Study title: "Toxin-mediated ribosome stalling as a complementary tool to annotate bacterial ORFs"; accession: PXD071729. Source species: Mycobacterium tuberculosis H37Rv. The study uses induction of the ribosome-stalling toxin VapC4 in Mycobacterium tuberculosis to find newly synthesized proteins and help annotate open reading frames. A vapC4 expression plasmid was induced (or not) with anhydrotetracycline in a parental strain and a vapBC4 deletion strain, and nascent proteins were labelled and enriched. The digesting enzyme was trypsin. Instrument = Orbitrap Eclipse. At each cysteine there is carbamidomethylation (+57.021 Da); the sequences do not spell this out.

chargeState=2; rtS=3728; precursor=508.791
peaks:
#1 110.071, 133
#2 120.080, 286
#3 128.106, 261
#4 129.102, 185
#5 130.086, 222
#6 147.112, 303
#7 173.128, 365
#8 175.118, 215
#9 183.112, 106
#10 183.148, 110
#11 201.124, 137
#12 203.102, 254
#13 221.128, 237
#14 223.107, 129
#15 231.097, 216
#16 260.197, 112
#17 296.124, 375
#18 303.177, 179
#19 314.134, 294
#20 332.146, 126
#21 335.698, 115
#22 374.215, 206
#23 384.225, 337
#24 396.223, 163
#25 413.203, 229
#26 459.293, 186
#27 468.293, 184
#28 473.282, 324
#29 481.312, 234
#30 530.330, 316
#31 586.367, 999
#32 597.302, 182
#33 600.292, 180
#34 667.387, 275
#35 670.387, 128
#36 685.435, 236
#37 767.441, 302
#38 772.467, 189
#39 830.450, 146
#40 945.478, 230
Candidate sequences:
  (+42.01)-TTSVIVAGAR - very strong
Modifications: acetylation on the N-terminus
Molecular formula: C43H77N13O15
Matched intensity: 32%
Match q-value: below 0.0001
Protein match: Probable acetyl-CoA acetyltransferase (fadA4, P9WG69)
Residues: 2-11
Taxon: Mycobacterium tuberculosis
Precursor neutral mass: 1015.567 Da
Residues the ladder does not order: T1-T2, G8-A9
Fragment matches: y1 175.118, y3 303.177, y4 374.215, y5 473.282, y6 586.367, y7 685.435, y8 772.467, b3 332.146, b3-H2O 314.134, b4-H2O 413.203
Probable co-eluting peptide: VTETFDYHAAGAIK (3+, m/z 508.26): y1 147.112, b2 201.124, y2 260.197, y5 459.293, y6 530.330, y7 667.387, y8 830.450, y9 945.478